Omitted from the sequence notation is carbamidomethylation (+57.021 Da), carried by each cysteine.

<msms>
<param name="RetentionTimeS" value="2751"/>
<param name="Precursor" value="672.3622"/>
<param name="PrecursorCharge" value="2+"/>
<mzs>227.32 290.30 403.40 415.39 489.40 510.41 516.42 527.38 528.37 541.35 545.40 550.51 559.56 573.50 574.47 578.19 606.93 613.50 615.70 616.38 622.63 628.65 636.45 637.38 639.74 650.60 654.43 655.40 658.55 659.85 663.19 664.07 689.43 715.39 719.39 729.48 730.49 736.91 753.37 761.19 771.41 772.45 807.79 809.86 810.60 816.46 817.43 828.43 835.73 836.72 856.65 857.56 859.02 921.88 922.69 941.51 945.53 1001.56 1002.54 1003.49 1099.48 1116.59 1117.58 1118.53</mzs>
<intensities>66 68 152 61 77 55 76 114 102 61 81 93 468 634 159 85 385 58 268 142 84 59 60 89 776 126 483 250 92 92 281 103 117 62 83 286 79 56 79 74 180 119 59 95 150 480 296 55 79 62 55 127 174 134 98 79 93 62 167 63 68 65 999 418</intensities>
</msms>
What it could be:
1. LLN(+0.98)GESGVGLIDR 0.98
Mods: deamidation on N3 | Molecular formula: C57H98N16O21 | Theoretical neutral mass: 1342.7092 Da | Error: +0.4 ppm | Taxon: Chlamydomonas reinhardtii | Measured neutral mass: 1342.710 Da
Annotated peaks: 290.30 is y2 | 403.40 is y3 | 516.42 is y4 | 573.50 is y5 | 729.48 is y7 | 816.46 is y8 | 945.53 is y9 | 1002.54 is y10 | 1117.58 is y11 | 559.56 is y11 2+ | 227.32 is b2 | 771.41 is b8 | 828.43 is b9 | 941.51 is b10 | 1099.48 is y11-H2O | 606.93 is y12-H2O 2+ | 510.41 is b5-H2O | 753.37 is b8-H2O | 654.43 is b7-H2O or y6-H2O | 574.47 is y5 M+1 | 730.49 is y7 M+1 | 817.43 is y8 M+1 | 1003.49 is y10 M+1 | 1118.53 is y11 M+1

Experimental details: The biological source of the sample is Chlamydomonas reinhardtii. Conditions of this sample: run type: fraction series; material: whole cells; fraction: 50. Enzyme: trypsin. Tandem mass spectra were obtained by CID. Low-resolution MS/MS; allow 0.5 m/z on fragment masses.